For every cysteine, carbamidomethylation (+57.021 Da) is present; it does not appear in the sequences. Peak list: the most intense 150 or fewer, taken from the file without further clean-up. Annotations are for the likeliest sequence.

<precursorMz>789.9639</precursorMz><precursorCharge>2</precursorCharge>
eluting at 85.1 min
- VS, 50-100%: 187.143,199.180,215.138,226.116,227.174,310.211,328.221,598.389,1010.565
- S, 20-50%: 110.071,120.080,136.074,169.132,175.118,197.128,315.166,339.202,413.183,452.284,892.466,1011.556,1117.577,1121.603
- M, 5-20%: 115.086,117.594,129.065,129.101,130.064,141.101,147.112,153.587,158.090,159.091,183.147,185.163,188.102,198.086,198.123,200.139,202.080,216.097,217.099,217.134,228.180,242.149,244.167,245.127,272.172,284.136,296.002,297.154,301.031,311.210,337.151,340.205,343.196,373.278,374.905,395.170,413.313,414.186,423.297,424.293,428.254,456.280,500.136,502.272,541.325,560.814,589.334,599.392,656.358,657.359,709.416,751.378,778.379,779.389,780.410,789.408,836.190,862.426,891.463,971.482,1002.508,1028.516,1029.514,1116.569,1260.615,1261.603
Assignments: y1 = 147.112, y3 = 373.278, y5 = 598.389, y8 = 1010.565, b2 = 227.174, b3 = 328.221, y1-H2O = 129.101, y6-H2O = 709.416, y9-NH3 = 1121.603, y9-H2O^2+ = 560.814, b3-H2O = 310.211, b4-H2O = 423.297, a2 = 199.180, internal IQP = 339.202, internal TIQ = 343.196, internal PWE-H2O = 395.170, internal PWE = 413.183, internal PQLI = 452.284, internal ITIQ = 456.280, internal PWEPQL = 751.378, W immonium = 159.091, b2 iso1 = 228.180, internal IQP iso1 = 340.205, internal PWE iso1 = 414.186, y5 iso1 = 599.392
Peptide matches:
- LITIQPWEPQLIK, probability 99%
Modified residues: none
Molecular formula: C76H123N17O19
Calculated mass: 1577.9181 Da
Error: -3.1 ppm
Organism: Nitrospira moscoviensis
Order not shown by the fragments: I4-Q5, P6-E8, P9-Q10

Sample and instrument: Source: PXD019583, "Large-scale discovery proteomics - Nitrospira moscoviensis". The sample analysed here came from Nitrospira moscoviensis. Recorded for this sample: run type: fraction series; strain: M-1; genome: NZ_CP011801.1; material: cells; medium: NOB mineral salts medium with nitrite; setting: membrane bioreactor, steady state; extract: soluble protein fraction, high pH reversed-phase fractionated; fraction: high pH fraction 8. The protease here was trypsin. Note that the instrument was Q Exactive.